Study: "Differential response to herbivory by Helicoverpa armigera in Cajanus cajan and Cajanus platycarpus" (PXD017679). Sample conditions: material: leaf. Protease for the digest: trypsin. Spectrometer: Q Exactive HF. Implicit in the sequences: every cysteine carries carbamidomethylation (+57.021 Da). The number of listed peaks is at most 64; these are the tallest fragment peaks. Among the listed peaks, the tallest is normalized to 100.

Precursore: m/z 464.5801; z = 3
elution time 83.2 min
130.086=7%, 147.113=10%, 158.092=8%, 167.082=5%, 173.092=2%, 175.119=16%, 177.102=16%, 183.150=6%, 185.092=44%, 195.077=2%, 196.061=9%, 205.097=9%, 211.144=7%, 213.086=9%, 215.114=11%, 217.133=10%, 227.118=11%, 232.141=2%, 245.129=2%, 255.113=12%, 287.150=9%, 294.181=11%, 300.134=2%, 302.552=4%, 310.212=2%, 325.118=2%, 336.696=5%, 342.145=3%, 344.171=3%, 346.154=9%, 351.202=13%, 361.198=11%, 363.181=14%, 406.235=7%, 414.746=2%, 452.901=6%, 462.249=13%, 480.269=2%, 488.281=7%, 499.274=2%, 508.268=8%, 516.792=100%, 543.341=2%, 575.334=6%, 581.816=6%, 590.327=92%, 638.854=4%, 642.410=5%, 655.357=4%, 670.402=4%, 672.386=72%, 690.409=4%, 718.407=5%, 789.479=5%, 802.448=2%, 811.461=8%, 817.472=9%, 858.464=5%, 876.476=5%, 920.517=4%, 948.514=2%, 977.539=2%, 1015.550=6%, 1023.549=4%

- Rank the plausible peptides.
  - DPFGFRPLVMGR - very high, 99%

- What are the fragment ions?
  158.092 y(1)-NH3 | 175.119 y(1) | 177.102 internal FG-CO | 183.150 internal PL-CO | 185.092 a(2) | 195.077 b(2)-H2O | 205.097 internal FG | 211.144 internal PL | 213.086 b(2) | 215.114 y(2)-NH3 | 217.133 internal PF-CO | 232.141 y(2) | 245.129 internal PF | 310.212 internal PLV | 336.696 y(6)²⁺ | 342.145 b(3)-H2O | 346.154 y(3)-NH3 | 361.198 internal GFR | 363.181 y(3) | 406.235 y(7)-NH3²⁺ | 414.746 y(7)²⁺ | 462.249 y(4) | 488.281 y(8)²⁺ | 508.268 internal FGFR | 516.792 y(9)²⁺ | 575.334 y(5) | 581.816 y(10)-NH3²⁺ | 590.327 y(10)²⁺ | 638.854 y(11)²⁺ | 655.357 y(6)-NH3 | 672.386 y(6) | 811.461 y(7)-NH3 | 1015.550 y(9)-NH3

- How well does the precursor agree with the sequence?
  The calculated m/z equals 464.5799; accordingly, the error equals +0.4 ppm.

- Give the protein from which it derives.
  Amidophosphoribosyltransferase (KK1_021907, A0A151TMQ6), residues 237 to 248; number of other genes with the same peptide: 1.